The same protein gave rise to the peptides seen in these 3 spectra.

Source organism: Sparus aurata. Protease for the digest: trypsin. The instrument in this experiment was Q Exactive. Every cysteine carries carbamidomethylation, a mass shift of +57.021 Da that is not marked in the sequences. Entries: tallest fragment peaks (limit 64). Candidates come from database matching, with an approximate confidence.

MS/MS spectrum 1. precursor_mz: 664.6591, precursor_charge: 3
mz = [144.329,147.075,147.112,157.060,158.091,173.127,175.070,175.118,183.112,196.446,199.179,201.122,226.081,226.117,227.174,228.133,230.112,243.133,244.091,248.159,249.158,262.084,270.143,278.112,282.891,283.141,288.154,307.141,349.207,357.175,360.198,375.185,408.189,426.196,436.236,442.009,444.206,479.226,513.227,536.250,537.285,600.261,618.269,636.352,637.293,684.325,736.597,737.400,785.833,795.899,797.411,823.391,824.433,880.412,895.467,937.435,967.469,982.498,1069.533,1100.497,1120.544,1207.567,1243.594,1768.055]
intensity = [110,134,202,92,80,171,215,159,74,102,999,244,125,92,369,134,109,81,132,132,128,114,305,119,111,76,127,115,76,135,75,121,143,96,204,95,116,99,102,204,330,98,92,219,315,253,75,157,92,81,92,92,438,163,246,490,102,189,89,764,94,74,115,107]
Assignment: SSLSSSSLSSSSASTVTSTTK
Est. probability: 99%
Assignments:
* 147.075 = a2
* 147.112 = y1
* 157.060 = b2-H2O
* 175.070 = b2
* 248.159 = y2
* 270.143 = b3-H2O
* 288.154 = b3
* 349.207 = y3
* 357.175 = b4-H2O
* 360.198 = y7-H2O^2
* 375.185 = b4
* 436.236 = y4
* 444.206 = b5-H2O
* 537.285 = y5
* 618.269 = b7-H2O
* 636.352 = y6
* 737.400 = y7
* 824.433 = y8
* 895.467 = y9
* 982.498 = y10
* 1069.533 = y11
* 1243.594 = y13

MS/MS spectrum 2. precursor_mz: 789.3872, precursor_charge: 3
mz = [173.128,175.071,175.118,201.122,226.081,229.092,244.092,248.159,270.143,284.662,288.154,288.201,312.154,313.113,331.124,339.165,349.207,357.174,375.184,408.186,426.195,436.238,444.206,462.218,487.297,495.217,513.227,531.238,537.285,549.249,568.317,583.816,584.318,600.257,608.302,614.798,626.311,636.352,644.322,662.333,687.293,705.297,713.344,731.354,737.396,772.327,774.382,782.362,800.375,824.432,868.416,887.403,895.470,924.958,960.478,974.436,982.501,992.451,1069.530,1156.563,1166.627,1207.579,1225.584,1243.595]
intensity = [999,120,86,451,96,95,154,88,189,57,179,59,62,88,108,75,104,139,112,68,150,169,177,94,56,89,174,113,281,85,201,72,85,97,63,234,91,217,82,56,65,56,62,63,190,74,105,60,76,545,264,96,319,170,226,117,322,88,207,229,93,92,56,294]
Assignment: SISSSSLSSSSLSSSSASTVTSTTK
Est. probability: 99%
Assignments:
* 173.128 = a2
* 175.071 = internal SS
* 201.122 = b2
* 248.159 = y2
* 270.143 = b3-H2O
* 288.154 = b3
* 349.207 = y3
* 357.174 = b4-H2O
* 375.184 = b4
* 436.238 = y4
* 444.206 = b5-H2O
* 462.218 = b5
* 531.238 = b6-H2O
* 537.285 = y5
* 549.249 = b6
* 636.352 = y6
* 644.322 = b7-H2O
* 662.333 = b7
* 731.354 = b8-H2O
* 737.396 = y7
* 824.432 = y8
* 895.470 = y9
* 982.501 = y10
* 992.451 = b11-H2O
* 1069.530 = y11
* 1156.563 = y12
* 1225.584 = y13-H2O
* 1243.595 = y13

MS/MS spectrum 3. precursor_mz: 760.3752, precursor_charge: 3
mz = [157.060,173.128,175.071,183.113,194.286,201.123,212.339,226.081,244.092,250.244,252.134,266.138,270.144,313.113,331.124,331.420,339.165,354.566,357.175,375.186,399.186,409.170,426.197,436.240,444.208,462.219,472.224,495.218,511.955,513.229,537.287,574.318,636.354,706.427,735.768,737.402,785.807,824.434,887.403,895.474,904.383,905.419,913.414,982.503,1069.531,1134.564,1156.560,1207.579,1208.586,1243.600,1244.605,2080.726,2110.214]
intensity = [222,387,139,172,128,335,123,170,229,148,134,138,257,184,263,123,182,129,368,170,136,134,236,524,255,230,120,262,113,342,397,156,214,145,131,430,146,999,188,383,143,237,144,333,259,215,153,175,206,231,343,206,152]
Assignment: ISSSSLSSSSLSSSSASTVTSTTK
Est. probability: 99%
Assignments:
* 157.060 = internal SS-H2O
* 173.128 = a2
* 175.071 = internal SS
* 183.113 = b2-H2O
* 201.123 = b2
* 270.144 = b3-H2O
* 357.175 = b4-H2O
* 375.186 = b4
* 436.240 = y4
* 444.208 = b5-H2O
* 462.219 = b5
* 537.287 = y5
* 636.354 = y6
* 737.402 = y7
* 824.434 = y8
* 895.474 = y9
* 905.419 = b10-H2O
* 982.503 = y10
* 1069.531 = y11
* 1156.560 = y12
* 1243.600 = y13
* 1244.605 = y13 13C

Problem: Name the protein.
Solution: Keratin, type I cytoskeletal 13-like (LOC115575999, A0A671WEC4).

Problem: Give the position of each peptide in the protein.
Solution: SISSSSLSSSSLSSSSASTVTSTTK (410-434), ISSSSLSSSSLSSSSASTVTSTTK (411-434), SSLSSSSLSSSSASTVTSTTK (414-434).

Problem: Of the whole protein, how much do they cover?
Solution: Coverage 5% (25/461 residues).